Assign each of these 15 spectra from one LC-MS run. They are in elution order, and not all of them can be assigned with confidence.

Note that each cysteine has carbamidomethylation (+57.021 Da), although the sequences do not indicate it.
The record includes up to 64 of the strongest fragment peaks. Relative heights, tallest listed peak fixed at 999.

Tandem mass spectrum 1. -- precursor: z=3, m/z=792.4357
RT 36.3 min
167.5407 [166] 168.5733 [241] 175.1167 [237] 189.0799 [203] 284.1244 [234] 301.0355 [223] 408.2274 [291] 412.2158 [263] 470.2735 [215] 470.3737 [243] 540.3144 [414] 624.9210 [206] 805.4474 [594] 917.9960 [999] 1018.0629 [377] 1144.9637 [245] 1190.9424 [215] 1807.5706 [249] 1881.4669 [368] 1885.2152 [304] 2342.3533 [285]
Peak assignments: 175.1167 = y1, 284.1244 = PDA internal, 408.2274 = y7²⁺, 412.2158 = b4, 470.2735 = PPFK internal, 540.3144 = b5, 805.4474 = y14²⁺, 917.9960 = y16²⁺
Interpretation: KPDAKPQPPFKPIDALNRGER as its M+1 isotope
Chance of being right: 90%

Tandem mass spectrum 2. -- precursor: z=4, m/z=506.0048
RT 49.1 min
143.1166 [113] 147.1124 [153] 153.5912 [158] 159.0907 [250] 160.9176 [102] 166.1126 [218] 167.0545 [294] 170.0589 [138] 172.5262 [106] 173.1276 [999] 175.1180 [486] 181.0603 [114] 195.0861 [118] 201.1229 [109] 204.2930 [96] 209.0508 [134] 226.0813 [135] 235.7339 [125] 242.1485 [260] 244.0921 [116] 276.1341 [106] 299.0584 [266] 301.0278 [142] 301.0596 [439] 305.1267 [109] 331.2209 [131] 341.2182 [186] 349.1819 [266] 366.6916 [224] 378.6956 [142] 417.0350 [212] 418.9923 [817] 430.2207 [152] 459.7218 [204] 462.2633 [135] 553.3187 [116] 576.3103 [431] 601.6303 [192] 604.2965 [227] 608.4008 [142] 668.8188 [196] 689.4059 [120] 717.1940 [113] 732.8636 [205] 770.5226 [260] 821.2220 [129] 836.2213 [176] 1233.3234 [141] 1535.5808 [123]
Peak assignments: 166.1126 = y2²⁺, 173.1276 = a2, 175.1180 = y1, 201.1229 = b2, 276.1341 = FAG internal, 331.2209 = y2, 366.6916 = y6²⁺, 459.7218 = y8²⁺, 604.2965 = y11²⁺, 668.8188 = y12²⁺, 732.8636 = y13²⁺
Interpretation: SLENLKEAFAGESQAN[Deamidated]RR
Chance of being right: 90%

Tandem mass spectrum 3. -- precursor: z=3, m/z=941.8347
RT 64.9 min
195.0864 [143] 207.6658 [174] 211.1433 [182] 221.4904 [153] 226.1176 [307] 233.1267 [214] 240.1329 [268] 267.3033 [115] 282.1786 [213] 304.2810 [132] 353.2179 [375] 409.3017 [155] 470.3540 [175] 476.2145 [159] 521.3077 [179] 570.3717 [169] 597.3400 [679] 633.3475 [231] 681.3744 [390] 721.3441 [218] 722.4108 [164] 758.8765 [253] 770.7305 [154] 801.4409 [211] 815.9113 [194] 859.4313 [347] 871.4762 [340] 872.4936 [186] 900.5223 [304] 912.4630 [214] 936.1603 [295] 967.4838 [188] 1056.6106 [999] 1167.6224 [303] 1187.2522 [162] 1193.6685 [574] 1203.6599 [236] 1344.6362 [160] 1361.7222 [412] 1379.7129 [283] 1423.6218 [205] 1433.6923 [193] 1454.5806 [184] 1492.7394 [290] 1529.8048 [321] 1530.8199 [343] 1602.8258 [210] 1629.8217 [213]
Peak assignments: 597.3400 = y11²⁺, 722.4108 = y13²⁺, 758.8765 = b14²⁺, 900.5223 = y8, 912.4630 = b17²⁺, 1056.6106 = y10, 1193.6685 = y11, 1629.8217 = b15
Interpretation: EAADFLGPRPVPEHLHGVVNVQSVVR as its M+1 isotope
Chance of being right: 60%

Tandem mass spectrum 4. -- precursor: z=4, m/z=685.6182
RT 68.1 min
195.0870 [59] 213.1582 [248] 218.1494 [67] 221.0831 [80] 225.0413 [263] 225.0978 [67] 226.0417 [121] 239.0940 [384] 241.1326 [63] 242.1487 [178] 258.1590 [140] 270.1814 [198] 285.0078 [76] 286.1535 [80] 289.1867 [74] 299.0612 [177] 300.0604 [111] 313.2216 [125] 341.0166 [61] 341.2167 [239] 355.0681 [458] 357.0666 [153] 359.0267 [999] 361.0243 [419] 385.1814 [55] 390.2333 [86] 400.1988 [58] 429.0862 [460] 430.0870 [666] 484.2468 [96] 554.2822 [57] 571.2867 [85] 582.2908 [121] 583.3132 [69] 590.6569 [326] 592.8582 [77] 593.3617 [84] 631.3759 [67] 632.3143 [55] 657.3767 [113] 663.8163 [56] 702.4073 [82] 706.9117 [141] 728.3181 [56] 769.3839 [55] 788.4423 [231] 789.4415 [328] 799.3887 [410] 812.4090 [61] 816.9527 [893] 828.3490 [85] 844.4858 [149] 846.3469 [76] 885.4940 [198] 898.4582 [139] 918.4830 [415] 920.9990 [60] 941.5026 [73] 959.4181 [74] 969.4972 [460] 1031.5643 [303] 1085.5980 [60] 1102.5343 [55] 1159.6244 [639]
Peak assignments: 400.1988 = b7²⁺, 582.2908 = b11²⁺, 590.6569 = y16³⁺, 592.8582 = y11²⁺, 593.3617 = y11²⁺ iso1, 657.3767 = y12²⁺, 663.8163 = b12²⁺, 706.9117 = y13²⁺, 788.4423 = y14²⁺, 799.3887 = b7, 816.9527 = y15²⁺, 844.4858 = y8, 898.4582 = b8, 920.9990 = y17²⁺, 941.5026 = a9, 969.4972 = b9
Interpretation: TTRPDIDVAHGYVELARPSLSTALR as its M+1 isotope
Chance of being right: 90%

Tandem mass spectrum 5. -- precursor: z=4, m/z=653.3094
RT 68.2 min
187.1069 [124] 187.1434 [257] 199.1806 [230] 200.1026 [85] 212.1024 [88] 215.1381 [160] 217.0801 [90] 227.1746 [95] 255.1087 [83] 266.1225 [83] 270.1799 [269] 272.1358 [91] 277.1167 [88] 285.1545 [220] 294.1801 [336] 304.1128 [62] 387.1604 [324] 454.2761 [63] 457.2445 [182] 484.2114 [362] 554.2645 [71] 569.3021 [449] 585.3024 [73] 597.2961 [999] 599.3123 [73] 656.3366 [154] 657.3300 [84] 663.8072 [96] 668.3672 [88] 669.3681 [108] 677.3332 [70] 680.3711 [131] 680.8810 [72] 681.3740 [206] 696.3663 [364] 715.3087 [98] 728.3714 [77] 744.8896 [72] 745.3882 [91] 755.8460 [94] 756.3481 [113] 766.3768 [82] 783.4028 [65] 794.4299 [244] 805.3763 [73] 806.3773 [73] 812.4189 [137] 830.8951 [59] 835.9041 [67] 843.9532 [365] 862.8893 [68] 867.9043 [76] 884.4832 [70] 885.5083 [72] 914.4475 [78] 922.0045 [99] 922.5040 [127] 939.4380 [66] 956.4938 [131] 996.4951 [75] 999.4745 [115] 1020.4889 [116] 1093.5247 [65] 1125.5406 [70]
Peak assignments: 255.1087 = b2-NH3, 272.1358 = b2, 285.1545 = VGQ internal, 294.1801 = y2, 304.1128 = STD internal, 387.1604 = b3, 457.2445 = y3, 484.2114 = b4, 569.3021 = a5, 585.3024 = y4, 597.2961 = b5, 656.3366 = y5, 668.3672 = a6, 669.3681 = a6 iso1, 696.3663 = b6, 755.8460 = y12²⁺, 756.3481 = y12²⁺ iso1, 766.3768 = b7-NH3, 783.4028 = b7, 805.3763 = y13²⁺, 830.8951 = y14-CH4SO²⁺, 862.8893 = y14²⁺, 996.4951 = y8-CH4SO, 999.4745 = b9
Interpretation: DRDPIVSTDVGQHQM[Oxidation]WAAQYFK as its M+2 isotope
Chance of being right: 90%
Not ruled out: DRDPIVSTDVGQHQMW[Oxidation]AAQYFK as its M+2 isotope - 5%

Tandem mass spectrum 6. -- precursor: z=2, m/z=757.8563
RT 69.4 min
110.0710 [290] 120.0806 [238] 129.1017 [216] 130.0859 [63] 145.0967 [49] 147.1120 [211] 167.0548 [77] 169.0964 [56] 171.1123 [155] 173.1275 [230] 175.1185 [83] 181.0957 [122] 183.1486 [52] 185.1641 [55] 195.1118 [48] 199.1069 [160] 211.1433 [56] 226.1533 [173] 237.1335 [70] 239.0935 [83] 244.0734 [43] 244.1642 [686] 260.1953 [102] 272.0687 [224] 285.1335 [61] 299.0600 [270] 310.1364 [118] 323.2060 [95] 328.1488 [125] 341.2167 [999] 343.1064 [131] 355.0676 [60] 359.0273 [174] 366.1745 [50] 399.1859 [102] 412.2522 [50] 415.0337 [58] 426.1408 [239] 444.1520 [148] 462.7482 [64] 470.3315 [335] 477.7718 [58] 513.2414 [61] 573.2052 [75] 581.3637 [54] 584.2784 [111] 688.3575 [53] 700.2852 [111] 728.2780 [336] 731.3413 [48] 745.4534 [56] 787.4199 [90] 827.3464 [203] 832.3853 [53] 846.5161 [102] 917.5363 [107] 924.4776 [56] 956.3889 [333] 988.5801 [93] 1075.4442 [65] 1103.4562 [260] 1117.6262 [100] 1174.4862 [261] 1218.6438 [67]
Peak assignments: 110.0710 = immonium H, 120.0806 = immonium F, 129.1017 = y1-H2O, 130.0859 = y1-NH3, 147.1120 = y1, 169.0964 = AP internal, 195.1118 = PP internal, 226.1533 = y2-H2O, 237.1335 = HV internal, 244.0734 = a2, 244.1642 = y2, 272.0687 = b2, 285.1335 = FH internal, 323.2060 = y3-H2O, 341.2167 = y3, 343.1064 = b3, 366.1745 = HVE internal, 412.2522 = y4, 426.1408 = b4-H2O, 444.1520 = b4, 462.7482 = y8²⁺, 513.2414 = FHVE internal, 573.2052 = b5-H2O, 688.3575 = y6, 700.2852 = a6, 728.2780 = b6, 827.3464 = b7, 956.3889 = b8, 1103.4562 = b9, 1174.4862 = b10
Interpretation: CQ[Ammonia-loss]ATFHVEFAPPK
Chance of being right: 75%

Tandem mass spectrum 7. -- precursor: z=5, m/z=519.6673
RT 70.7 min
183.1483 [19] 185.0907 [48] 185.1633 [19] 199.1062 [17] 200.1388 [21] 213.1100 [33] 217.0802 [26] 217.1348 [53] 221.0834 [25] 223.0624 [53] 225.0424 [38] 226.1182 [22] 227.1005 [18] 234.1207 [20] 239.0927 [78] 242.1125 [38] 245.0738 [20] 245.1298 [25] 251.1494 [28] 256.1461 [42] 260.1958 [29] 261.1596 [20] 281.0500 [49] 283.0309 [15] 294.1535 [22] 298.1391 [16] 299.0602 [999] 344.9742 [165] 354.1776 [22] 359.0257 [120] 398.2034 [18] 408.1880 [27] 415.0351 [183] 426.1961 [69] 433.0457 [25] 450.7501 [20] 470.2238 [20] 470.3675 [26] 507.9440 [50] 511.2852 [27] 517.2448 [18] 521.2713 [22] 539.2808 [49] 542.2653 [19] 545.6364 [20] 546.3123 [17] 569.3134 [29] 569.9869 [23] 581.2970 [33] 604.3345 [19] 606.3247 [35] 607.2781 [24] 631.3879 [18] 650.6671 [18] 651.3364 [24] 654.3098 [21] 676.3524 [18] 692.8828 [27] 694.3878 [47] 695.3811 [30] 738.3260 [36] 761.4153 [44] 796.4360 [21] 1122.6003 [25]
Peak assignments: 294.1535 = b3, 507.9440 = y13³⁺, 569.9869 = y15³⁺, 581.2970 = y4, 607.2781 = b6, 694.3878 = y5, 738.3260 = b7, 761.4153 = y13²⁺, 1122.6003 = y9
Interpretation: VGHPSEMFSVGDKVEVTVLKYDR as its M+2 isotope
Chance of being right: 90%

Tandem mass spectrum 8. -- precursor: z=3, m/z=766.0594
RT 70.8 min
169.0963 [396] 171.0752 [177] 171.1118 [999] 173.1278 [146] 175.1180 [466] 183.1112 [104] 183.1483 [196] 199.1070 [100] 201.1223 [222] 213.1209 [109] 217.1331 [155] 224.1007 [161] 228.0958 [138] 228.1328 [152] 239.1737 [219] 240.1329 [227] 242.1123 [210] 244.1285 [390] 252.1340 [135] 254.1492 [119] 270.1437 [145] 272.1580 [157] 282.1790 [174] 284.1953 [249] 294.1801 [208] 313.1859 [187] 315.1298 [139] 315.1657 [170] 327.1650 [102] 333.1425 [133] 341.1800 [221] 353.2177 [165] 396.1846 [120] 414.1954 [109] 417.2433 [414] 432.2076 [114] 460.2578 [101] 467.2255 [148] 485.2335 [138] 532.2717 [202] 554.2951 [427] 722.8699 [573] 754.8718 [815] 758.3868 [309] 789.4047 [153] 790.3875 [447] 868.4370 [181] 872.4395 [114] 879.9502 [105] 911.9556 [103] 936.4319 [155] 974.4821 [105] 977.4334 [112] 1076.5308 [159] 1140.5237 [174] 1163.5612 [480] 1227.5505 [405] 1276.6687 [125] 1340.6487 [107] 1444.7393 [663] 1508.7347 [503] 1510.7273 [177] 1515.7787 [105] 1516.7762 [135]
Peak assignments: 171.1118 = b2, 175.1180 = y1, 228.1328 = GVA internal, 240.1329 = APA internal, 244.1285 = SGV internal, 254.1492 = AIS-H2O internal, 272.1580 = AIS internal, 282.1790 = PAL internal, 284.1953 = b3, 315.1657 = SGVA internal, 353.2177 = b4-H2O, 417.2433 = y3, 532.2717 = y4, 722.8699 = y13-CH4SO²⁺, 754.8718 = y13²⁺, 758.3868 = y14-CH4SO²⁺, 789.4047 = y6, 790.3875 = y14²⁺, 868.4370 = y16²⁺, 872.4395 = y7-CH4SO, 879.9502 = y17-CH4SO²⁺, 911.9556 = y17²⁺, 936.4319 = y7, 1076.5308 = y9-CH4SO, 1140.5237 = y9, 1163.5612 = y10-CH4SO, 1227.5505 = y10, 1340.6487 = y11, 1444.7393 = y13-CH4SO, 1508.7347 = y13, 1515.7787 = y14-CH4SO, 1516.7762 = y14-CH4SO iso1
Interpretation: VAISTSGVAPALSGFM[Oxidation]KEDLER as its M+2 isotope
Chance of being right: 99%

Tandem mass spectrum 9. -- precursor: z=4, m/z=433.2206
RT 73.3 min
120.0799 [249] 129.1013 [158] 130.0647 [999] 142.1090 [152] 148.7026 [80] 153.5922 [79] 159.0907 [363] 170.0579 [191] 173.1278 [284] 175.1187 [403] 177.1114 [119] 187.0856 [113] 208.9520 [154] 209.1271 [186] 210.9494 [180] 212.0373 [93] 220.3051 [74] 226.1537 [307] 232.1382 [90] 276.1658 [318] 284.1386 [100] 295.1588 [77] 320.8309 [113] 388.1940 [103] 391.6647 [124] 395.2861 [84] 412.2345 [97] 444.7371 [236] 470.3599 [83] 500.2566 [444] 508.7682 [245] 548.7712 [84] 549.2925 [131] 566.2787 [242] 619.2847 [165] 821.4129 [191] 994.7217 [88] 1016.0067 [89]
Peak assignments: 159.0907 = immonium W, 175.1187 = y1, 209.1271 = b2-NH3, 226.1537 = b2, 388.1940 = y5²⁺, 412.2345 = b3, 444.7371 = y6²⁺, 500.2566 = y7-NH3²⁺, 508.7682 = y7²⁺, 566.2787 = y8²⁺, 619.2847 = y4
Interpretation: KPWWDQIREWER as its M+1 isotope
Chance of being right: 99%

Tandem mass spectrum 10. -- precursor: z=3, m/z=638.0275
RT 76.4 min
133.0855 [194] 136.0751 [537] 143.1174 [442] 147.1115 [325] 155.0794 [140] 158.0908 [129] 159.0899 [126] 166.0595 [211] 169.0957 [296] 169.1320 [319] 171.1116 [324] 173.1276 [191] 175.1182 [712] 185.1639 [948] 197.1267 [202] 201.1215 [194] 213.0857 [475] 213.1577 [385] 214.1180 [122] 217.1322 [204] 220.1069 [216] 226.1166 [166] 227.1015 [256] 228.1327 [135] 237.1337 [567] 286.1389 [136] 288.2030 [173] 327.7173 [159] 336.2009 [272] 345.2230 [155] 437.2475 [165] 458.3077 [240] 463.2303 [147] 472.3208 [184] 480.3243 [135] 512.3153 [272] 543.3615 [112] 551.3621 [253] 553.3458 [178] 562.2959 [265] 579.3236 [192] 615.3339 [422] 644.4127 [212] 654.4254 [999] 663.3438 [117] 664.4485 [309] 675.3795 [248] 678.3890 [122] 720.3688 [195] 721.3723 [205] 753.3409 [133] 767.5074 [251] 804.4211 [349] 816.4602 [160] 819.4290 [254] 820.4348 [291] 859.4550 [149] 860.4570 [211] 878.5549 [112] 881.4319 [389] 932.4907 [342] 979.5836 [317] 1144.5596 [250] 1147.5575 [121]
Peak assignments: 158.0908 = y1-NH3, 175.1182 = y1, 237.1337 = b2-NH3, 288.2030 = y2, 472.3208 = y4, 480.3243 = b4, 543.3615 = y5, 551.3621 = b5, 644.4127 = y6, 664.4485 = b6, 816.4602 = y8, 820.4348 = y16-NH3²⁺, 878.5549 = b8, 979.5836 = b9, 1147.5575 = y11
Interpretation: RPILALVDTDGDTAAILR as its M+2 isotope
Chance of being right: 99%
Apparently also in the isolation window: LRIEYEQPDLPVLAVR, charge 3, m/z 637.69; its peaks: 345.2230 = y3, 458.3077 = y4, 512.3153 = b4, 654.4254 = y6, 675.3795 = b5, 767.5074 = y7, 804.4211 = b6, 1144.5596 = b9

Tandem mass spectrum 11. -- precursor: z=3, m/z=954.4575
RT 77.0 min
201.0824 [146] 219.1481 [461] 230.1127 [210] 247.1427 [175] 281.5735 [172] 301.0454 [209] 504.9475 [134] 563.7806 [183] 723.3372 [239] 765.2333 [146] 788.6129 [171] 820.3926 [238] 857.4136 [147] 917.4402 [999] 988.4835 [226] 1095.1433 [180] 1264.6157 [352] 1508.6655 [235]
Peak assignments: 219.1481 = a2, 230.1127 = TGA internal, 247.1427 = b2, 723.3372 = y7, 820.3926 = y8, 857.4136 = b9-H2O, 917.4402 = y9, 988.4835 = y10, 1264.6157 = y12
Interpretation: FVTGAANVDGAEDGYKYLAPPGSFEAGR as its M+2 isotope
Chance of being right: 60%

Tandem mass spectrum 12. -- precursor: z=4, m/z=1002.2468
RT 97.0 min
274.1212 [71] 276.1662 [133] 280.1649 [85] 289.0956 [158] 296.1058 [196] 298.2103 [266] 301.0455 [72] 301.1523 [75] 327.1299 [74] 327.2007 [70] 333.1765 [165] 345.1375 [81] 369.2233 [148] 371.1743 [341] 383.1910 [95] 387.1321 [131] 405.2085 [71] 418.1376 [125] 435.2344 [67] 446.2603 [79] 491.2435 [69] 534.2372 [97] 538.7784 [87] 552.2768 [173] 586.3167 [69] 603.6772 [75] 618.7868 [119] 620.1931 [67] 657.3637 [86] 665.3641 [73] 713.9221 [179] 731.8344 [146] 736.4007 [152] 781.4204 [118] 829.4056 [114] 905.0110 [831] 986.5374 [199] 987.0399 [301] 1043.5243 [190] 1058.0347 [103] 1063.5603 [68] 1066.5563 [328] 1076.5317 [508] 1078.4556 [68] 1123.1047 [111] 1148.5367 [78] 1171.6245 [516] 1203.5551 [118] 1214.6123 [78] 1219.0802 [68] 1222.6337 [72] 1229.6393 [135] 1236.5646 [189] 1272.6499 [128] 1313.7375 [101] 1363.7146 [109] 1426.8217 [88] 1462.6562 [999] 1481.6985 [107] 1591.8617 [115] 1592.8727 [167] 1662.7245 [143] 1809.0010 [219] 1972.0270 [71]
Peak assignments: 327.1299 = DTQ-H2O internal, 333.1765 = y3, 345.1375 = DTQ internal, 371.1743 = PIC internal, 383.1910 = PGLD internal, 418.1376 = CQE internal, 446.2603 = y4, 534.2372 = PICY internal, 586.3167 = b5, 603.6772 = y17³⁺, 657.3637 = b6, 713.9221 = y13²⁺, 781.4204 = y21³⁺, 829.4056 = b8, 905.0110 = y17²⁺, 986.5374 = y18²⁺, 987.0399 = y18²⁺ iso1, 1043.5243 = b10, 1058.0347 = y19-NH3²⁺, 1066.5563 = y19²⁺, 1123.1047 = y20²⁺, 1171.6245 = y21²⁺, 1203.5551 = b11, 1272.6499 = y23²⁺, 1313.7375 = y12, 1426.8217 = y13, 1662.7245 = b15, 1809.0010 = y17
Interpretation: LKDTQAGDTLCQESDPICYPGLDLPRPVLSFAIDAK as its M+2 isotope
Chance of being right: 90%

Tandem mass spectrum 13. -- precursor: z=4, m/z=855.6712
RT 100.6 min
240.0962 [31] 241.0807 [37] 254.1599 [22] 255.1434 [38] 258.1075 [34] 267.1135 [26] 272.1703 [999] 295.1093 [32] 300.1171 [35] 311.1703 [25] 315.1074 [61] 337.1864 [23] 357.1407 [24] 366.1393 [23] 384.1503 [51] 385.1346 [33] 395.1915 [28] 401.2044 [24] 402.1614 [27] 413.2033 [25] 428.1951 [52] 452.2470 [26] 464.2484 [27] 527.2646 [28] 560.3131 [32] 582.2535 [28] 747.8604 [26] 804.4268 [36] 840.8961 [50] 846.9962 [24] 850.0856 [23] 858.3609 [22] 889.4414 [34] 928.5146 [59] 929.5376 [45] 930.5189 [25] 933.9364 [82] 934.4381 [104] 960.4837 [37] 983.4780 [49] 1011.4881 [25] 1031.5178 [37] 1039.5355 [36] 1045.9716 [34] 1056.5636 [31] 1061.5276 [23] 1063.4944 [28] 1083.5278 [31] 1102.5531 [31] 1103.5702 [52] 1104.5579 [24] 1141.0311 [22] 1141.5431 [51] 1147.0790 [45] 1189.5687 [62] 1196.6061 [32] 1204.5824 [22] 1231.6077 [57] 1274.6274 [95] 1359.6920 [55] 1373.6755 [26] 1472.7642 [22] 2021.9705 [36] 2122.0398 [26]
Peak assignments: 240.0962 = b2-H2O, 241.0807 = b2-NH3, 254.1599 = y2-H2O, 255.1434 = y2-NH3, 258.1075 = b2, 272.1703 = y2, 384.1503 = b4-H2O, 385.1346 = b4-NH3, 401.2044 = y6-NH3²⁺, 402.1614 = b4, 428.1951 = PGCI internal, 527.2646 = PGCIV internal, 582.2535 = b6-H2O, 1011.4881 = b29³⁺, 1103.5702 = y20²⁺, 1147.0790 = y21²⁺, 1196.6061 = y22²⁺
Interpretation: QEGSPTPGCIVSEDAFIKEAAATALGQFRDPR as its M+1 isotope
Chance of being right: 60%

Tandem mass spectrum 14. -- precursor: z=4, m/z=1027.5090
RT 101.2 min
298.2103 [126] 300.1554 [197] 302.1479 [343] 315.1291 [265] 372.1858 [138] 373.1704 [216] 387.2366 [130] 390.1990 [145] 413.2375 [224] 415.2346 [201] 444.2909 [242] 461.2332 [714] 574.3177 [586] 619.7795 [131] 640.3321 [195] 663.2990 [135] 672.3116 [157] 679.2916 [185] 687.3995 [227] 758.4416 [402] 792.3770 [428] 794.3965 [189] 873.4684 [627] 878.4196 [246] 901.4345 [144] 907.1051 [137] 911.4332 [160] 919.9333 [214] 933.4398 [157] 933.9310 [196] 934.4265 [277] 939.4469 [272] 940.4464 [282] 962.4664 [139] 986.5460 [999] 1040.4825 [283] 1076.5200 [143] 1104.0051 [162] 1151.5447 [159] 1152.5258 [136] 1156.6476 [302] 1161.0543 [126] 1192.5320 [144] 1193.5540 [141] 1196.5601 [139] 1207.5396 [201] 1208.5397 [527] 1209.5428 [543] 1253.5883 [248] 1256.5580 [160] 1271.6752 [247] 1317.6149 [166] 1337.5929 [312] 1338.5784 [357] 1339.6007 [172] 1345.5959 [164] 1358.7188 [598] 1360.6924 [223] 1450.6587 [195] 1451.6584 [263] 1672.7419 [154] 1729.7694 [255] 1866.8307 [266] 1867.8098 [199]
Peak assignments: 298.2103 = AII internal, 300.1554 = IAD internal, 315.1291 = ADQ internal, 372.1858 = y3-H2O, 373.1704 = y3-NH3, 390.1990 = y3, 413.2375 = ILDA internal, 461.2332 = y4, 574.3177 = y5, 619.7795 = b10-H2O²⁺, 663.2990 = b11-H2O²⁺, 672.3116 = b11²⁺, 679.2916 = b5, 687.3995 = y6, 758.4416 = y7, 792.3770 = b6, 873.4684 = y8, 933.9310 = b16²⁺, 934.4265 = b16²⁺ iso1, 939.4469 = b7, 940.4464 = b7 iso1, 986.5460 = y9, 1040.4825 = b8, 1104.0051 = b19²⁺, 1151.5447 = b20-H2O²⁺, 1156.6476 = y11, 1253.5883 = b22²⁺, 1256.5580 = b10, 1271.6752 = y12, 1317.6149 = b23²⁺, 1358.7188 = y13, 1672.7419 = b14, 1729.7694 = b15, 1866.8307 = b16
Interpretation: MRNNYLFTSESVTEGHPDKIADQISDGILDAIIAQDK as its M+2 isotope
Chance of being right: 99%

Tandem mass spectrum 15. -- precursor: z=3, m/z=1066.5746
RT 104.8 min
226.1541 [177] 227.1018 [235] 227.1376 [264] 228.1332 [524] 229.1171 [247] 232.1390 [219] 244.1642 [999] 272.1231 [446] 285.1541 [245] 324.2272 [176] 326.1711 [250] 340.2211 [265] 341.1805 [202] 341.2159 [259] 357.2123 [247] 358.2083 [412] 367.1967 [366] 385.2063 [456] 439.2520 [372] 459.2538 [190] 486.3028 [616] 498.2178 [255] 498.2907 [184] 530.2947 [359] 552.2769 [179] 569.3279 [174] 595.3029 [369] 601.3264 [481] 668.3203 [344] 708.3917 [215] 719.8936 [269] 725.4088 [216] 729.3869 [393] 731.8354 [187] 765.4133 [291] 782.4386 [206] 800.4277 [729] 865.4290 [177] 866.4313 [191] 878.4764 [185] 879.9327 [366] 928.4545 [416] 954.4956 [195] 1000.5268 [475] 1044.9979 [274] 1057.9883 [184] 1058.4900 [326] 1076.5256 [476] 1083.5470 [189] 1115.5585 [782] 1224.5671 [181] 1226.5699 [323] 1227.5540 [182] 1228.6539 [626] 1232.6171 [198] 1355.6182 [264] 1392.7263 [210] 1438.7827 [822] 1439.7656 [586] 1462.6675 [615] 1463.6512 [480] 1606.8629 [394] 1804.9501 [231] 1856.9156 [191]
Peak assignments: 226.1541 = y2-H2O, 227.1376 = y2-NH3, 228.1332 = IN internal, 229.1171 = DI internal, 244.1642 = y2, 272.1231 = b3, 285.1541 = NLG internal, 324.2272 = PII internal, 326.1711 = PDL internal, 341.1805 = y3-NH3, 341.2159 = IIN internal, 357.2123 = a4, 358.2083 = y3, 367.1967 = b4-H2O, 385.2063 = b4, 439.2520 = PIID internal, 459.2538 = y4, 498.2907 = b5, 530.2947 = y5, 595.3029 = b6-NH3, 601.3264 = y6, 708.3917 = b7-NH3, 719.8936 = y14²⁺, 725.4088 = b7, 729.3869 = y7, 765.4133 = b8-NH3, 782.4386 = b8, 800.4277 = y8, 1000.5268 = y10, 1115.5585 = y11, 1228.6539 = y12, 1392.7263 = b14, 1438.7827 = y14, 1606.8629 = y16, 1804.9501 = y18
Interpretation: GVDIINLGIGDPDLPTPAPIIDSLAQAATNPK as its M+1 isotope
Chance of being right: 99%

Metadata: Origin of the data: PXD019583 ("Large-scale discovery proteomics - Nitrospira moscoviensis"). Species: Nitrospira moscoviensis. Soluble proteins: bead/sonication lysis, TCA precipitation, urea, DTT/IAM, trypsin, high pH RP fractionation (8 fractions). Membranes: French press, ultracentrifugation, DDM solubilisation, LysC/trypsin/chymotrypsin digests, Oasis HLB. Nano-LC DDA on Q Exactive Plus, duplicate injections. Recorded for this sample: run type: fraction series; strain: M-1; genome: NZ_CP011801.1; material: cells; medium: NOB mineral salts medium with nitrite; setting: membrane bioreactor, steady state; extract: soluble protein fraction, high pH reversed-phase fractionated; fraction: high pH fraction 6. Peptides were generated by digestion with trypsin.